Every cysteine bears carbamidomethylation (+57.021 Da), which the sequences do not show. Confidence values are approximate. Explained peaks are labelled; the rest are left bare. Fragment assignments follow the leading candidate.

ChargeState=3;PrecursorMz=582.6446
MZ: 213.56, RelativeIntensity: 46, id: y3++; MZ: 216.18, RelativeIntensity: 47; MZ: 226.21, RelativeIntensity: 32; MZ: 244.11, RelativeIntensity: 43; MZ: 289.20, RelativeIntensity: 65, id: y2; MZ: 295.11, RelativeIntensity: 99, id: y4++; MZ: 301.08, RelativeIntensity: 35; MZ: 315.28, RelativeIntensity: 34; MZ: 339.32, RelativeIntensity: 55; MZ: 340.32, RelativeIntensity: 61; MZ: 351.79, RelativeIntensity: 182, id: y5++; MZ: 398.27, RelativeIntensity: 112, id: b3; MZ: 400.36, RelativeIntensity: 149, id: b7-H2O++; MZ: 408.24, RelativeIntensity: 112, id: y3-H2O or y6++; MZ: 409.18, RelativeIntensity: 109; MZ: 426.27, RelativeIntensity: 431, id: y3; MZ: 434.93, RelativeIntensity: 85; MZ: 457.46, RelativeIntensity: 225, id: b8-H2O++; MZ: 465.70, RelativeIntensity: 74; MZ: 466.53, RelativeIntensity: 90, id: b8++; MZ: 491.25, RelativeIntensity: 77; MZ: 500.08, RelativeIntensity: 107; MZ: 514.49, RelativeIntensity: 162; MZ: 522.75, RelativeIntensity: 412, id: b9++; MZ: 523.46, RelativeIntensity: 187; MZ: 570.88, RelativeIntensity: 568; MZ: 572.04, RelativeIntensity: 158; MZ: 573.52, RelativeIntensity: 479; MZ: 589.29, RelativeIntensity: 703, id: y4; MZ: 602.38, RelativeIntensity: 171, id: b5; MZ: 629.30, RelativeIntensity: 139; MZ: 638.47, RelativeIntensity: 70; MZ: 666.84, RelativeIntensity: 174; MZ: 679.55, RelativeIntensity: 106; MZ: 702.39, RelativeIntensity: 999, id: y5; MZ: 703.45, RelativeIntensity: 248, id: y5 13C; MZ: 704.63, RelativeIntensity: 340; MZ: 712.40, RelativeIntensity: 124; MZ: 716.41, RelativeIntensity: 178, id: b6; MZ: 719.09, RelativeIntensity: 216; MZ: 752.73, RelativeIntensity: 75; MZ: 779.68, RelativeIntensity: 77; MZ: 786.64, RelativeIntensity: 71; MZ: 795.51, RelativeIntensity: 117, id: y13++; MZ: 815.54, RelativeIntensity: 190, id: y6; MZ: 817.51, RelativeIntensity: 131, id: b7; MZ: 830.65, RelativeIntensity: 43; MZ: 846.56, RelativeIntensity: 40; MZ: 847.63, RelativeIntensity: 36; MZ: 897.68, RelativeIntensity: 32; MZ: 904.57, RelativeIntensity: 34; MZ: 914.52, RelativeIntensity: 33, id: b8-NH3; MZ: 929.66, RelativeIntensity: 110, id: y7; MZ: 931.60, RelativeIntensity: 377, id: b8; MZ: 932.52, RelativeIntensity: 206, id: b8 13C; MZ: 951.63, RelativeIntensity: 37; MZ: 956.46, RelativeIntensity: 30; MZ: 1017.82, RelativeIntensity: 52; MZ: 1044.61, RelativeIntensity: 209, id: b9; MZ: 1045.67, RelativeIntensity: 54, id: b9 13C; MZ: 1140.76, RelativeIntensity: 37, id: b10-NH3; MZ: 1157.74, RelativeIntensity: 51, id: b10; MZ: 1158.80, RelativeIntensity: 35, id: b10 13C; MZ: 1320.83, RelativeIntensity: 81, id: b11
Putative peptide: RLQGFNTNILYHNR
Assignment confidence: 99%
Other possibilities: nothing close
PTMs: none; Mass error: -0.1 ppm; Share of listed intensity explained: 59%; Bond coverage: 10 of 13; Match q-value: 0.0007; Protein match: D-isomer specific 2-hydroxyacid dehydrogenase (NWMN_0801, A0A0H3KBQ5); Position in protein: 164-177

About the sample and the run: The sample originates from Staphylococcus aureus subsp. aureus str. Newman. The sample: strain: Newman; material: cells; medium: chemically defined medium without methionine; treatment: methionine addition after methionine deprivation; dose: 10 mM methionine. Enzyme used for proteolysis: trypsin. Fragment masses are of low resolution, good to about 0.5 m/z.